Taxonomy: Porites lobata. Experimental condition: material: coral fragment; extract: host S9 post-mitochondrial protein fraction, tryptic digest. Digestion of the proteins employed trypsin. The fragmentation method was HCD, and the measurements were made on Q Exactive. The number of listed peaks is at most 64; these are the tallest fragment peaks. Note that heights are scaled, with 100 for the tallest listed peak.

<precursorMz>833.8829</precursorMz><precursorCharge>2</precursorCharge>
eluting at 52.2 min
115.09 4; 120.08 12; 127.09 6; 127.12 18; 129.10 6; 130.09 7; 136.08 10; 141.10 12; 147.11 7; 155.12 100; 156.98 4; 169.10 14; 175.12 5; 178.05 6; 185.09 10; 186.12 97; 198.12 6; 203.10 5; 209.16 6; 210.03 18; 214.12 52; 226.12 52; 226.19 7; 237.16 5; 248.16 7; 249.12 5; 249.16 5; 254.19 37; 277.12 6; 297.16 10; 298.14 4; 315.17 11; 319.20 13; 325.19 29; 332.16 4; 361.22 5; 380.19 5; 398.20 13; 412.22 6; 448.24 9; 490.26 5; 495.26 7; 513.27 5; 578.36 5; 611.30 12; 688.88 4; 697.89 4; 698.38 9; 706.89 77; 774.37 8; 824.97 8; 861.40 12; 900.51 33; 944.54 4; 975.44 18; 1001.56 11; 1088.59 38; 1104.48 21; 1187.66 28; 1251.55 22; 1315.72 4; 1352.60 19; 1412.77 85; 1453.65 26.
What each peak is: {"a2+": 186.12, "b2+": 214.12, "y12+": 1453.65, "y10+": 1251.55, "y9+": 1104.48, "y11+": 1352.60, "y8+": 975.44, "y3+": 319.20, "b4-H2O+": 398.20, "y5+": 611.30, "immonium F": 120.08, "y7+": 861.40, "b3+": 315.17, "immonium Y": 136.08, "b3-H2O+": 297.16, "y4+": 448.24, "y6+": 774.37, "y2+": 248.16, "y1-NH3+": 130.09, "y1+": 147.11, "y1-H2O+": 129.10, "b3-NH3+": 298.14}
Ranking:
1. NVTTFENSYYEATK, very high
Modified residues: none; Formula: C74H107N17O27; Theoretical neutral mass: 1665.7522 Da; Precursor error: -0.6 ppm; Share of listed intensity explained: 36%; Bonds covered: 12 of 13; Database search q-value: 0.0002; Species: Porites lobata; Precursor neutral mass: 1665.751 Da